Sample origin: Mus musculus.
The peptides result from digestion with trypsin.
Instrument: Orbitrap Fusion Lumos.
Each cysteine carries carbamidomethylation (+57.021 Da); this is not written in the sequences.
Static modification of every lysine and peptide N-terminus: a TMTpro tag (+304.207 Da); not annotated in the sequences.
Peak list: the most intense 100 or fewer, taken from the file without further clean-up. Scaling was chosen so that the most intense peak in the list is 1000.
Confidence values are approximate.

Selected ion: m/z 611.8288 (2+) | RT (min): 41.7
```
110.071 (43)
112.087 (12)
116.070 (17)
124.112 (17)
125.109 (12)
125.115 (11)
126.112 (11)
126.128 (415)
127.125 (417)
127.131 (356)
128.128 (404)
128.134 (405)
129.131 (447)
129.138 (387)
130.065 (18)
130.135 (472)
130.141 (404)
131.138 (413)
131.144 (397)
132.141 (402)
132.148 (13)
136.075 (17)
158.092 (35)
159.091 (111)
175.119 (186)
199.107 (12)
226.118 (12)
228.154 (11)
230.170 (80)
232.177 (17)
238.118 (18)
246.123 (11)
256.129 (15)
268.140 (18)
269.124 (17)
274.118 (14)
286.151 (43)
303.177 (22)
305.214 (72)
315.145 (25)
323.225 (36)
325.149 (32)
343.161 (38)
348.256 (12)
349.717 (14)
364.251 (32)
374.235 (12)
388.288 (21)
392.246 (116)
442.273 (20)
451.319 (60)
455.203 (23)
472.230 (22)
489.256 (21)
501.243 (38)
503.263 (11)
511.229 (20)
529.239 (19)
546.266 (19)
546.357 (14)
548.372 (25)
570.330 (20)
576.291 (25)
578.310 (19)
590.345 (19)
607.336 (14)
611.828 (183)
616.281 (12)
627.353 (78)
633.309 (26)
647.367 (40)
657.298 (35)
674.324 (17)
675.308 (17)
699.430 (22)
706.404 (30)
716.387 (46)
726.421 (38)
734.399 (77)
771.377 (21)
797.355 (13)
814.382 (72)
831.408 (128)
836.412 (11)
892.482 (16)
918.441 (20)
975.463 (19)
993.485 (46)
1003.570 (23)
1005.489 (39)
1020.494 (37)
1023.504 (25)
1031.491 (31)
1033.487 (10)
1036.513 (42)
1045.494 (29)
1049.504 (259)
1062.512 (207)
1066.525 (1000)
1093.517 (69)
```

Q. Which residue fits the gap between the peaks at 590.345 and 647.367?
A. A gap of 57.022 fits glycine (G), residue mass 57.021.

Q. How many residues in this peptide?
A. A total of 8 residues.

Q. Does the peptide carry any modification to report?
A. Modifications to report: none.

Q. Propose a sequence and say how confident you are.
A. SPTGSWQR (confidence 99%)

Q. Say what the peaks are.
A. y1 at 175.119; y2 at 303.177; y3 at 489.256; y4 at 576.291; y5 at 633.309; y7 at 831.408; b1 at 392.246; b3 at 590.345; b4 at 647.367; b5 at 734.399; y1-NH3 at 158.092; y2-NH3 at 286.151; y3-NH3 at 472.230; y5-NH3 at 616.281; y7-NH3 at 814.382; b5-H2O at 716.387; a1 at 364.251; a5 at 706.404; p++ at 611.828; internal PTG-H2O at 238.118; internal PTG at 256.129; internal PTGS at 343.161; internal PTGSW at 529.239; internal PTGSWQ at 657.298; immonium R-NH3 at 112.087; immonium W at 159.091; tag ion at 305.214; tag reporter at 126.128; tag reporter at 127.125; tag reporter at 127.131; tag reporter at 128.128; tag reporter at 128.134; tag reporter at 129.131; tag reporter at 129.138; tag reporter at 130.135; tag reporter at 130.141; tag reporter at 131.138; tag reporter at 131.144; tag reporter at 132.141; tag reporter at 132.148

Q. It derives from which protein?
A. Prostaglandin F2 receptor negative regulator (Ptgfrn, Q9WV91), residues 801 to 808.